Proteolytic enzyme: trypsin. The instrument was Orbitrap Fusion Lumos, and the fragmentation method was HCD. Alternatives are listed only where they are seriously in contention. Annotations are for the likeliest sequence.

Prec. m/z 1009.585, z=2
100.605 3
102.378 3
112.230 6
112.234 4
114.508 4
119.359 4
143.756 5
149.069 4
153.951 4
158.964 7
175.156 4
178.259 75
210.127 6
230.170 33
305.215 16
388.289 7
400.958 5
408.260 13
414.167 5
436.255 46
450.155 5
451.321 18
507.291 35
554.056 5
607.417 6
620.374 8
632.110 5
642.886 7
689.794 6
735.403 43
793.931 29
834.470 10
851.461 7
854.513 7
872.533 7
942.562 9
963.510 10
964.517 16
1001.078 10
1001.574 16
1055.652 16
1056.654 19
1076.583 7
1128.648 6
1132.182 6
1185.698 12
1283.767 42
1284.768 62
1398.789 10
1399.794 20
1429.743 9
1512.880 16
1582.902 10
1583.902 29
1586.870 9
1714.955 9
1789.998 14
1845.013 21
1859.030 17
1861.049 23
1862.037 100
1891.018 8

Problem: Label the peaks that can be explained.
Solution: 451.321 -> y1+, 607.417 -> y2+, 942.562 -> y5+, 1055.652 -> y6+, 1283.767 -> y8+, 1398.789 -> y9+, 1582.902 -> y11+, 436.255 -> b1+, 507.291 -> b2+, 620.374 -> b3+, 735.403 -> b4+, 834.470 -> b5+, 963.510 -> b6+, 1076.583 -> b7+, 854.513 -> y4-NH3+, 408.260 -> a1+, 1001.078 -> precursor-NH3++, 305.215 -> cleaved tag, 1001.574 -> precursor-NH3++ M+1, 1056.654 -> y6+ M+1, 1284.768 -> y8+ M+1

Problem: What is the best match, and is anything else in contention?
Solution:
#1 [+304.2071]-MALDVEIATYRK[+304.2071] (confidence 0.99)

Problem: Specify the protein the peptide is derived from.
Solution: Desmin (Des, P31001), residues 395 to 406.

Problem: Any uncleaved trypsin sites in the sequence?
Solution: The peptide has 1, after R11.

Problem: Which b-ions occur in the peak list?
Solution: b1, b2, b3, b4, b5, b6 and b7.